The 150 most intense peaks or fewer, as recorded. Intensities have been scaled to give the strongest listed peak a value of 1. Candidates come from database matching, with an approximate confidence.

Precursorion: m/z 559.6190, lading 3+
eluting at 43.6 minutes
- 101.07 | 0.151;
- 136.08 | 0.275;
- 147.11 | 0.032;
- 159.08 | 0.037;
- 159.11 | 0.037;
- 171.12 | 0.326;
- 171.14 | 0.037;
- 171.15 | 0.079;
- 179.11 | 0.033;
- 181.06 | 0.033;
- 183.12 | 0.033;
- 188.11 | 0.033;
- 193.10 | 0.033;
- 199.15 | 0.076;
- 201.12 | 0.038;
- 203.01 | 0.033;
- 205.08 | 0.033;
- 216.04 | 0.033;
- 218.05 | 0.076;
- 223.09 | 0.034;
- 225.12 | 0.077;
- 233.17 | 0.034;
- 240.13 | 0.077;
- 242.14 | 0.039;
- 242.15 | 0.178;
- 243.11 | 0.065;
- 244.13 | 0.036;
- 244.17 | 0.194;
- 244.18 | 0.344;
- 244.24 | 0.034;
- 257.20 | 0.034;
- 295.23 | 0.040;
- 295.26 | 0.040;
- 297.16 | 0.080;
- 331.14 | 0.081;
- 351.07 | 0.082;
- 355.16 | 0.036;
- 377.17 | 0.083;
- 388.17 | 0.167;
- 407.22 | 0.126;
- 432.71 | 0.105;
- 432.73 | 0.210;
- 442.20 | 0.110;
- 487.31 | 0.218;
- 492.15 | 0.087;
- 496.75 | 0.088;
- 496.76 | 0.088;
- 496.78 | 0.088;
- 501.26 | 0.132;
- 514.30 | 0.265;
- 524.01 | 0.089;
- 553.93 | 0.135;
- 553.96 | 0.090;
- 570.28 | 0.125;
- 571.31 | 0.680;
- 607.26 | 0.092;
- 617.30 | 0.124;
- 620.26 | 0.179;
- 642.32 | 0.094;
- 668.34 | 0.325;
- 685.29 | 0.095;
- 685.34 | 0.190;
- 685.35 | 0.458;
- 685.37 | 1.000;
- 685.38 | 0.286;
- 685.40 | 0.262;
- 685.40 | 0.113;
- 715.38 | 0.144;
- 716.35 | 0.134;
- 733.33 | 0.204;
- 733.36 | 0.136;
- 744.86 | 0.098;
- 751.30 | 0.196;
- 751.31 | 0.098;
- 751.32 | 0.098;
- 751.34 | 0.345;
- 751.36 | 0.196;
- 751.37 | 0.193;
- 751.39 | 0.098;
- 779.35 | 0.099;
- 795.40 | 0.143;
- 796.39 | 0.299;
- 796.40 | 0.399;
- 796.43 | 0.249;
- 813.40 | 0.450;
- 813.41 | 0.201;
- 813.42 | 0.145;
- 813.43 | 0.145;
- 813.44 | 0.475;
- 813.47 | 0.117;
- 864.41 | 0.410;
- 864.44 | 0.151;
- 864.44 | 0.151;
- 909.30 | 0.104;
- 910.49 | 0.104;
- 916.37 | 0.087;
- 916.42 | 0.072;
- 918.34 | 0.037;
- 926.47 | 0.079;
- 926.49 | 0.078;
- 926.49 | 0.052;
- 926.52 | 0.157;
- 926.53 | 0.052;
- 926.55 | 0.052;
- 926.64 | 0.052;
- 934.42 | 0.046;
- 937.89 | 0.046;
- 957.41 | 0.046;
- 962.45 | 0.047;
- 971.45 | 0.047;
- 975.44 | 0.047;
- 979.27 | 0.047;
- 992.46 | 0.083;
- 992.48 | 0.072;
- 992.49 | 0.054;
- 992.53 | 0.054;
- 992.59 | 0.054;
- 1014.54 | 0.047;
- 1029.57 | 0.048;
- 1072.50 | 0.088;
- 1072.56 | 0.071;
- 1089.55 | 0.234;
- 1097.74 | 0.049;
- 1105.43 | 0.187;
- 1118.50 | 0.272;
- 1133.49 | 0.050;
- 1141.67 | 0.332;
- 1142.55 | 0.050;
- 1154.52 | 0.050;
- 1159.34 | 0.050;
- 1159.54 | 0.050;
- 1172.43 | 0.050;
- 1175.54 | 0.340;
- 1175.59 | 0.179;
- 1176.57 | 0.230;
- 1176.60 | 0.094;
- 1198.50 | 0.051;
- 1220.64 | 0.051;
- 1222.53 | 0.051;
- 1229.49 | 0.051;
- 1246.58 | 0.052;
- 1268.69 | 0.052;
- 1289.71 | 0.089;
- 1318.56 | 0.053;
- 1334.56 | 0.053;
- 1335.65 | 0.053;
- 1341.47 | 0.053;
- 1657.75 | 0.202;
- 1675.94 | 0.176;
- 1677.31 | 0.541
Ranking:
* VAGC(cam)LSYLQNGGNVPK [0.99]
Chemical formula: C72H117N21O23S
Calculated monoisotopic mass: 1675.8352 Da
Share of listed intensity explained: 29%
Backbone bonds with an ion: 11 of 15
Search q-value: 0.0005
Observed mass: 1675.835 Da
Assigned peaks: Imm-Q at 101.07, Imm-Y at 136.08, y1 at 147.11, b2 at 171.12, y2 at 244.17, b4 at 388.17, y8++ at 407.22, b5 at 501.26, y5 at 514.30, b6-H2O at 570.28, y6 at 571.31, y7-NH3 at 668.34, y7 at 685.37, y13-H2O++ at 716.35, b7-H2O at 733.33, y14-H2O++ at 744.86, b7 at 751.34, y8-NH3 at 796.39, y8 at 813.42, b8 at 864.44, y9 at 926.52, b9 at 992.48, y10-NH3 at 1072.56, y10 at 1089.55, y12 at 1289.71

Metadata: Sample origin: Gossypium hirsutum. Sample conditions: material: cottonseed meal protein isolate; treatment: gossypol removal (phosphoric acid in ethanol). Digest: trypsin. Data acquired on TripleTOF 6600.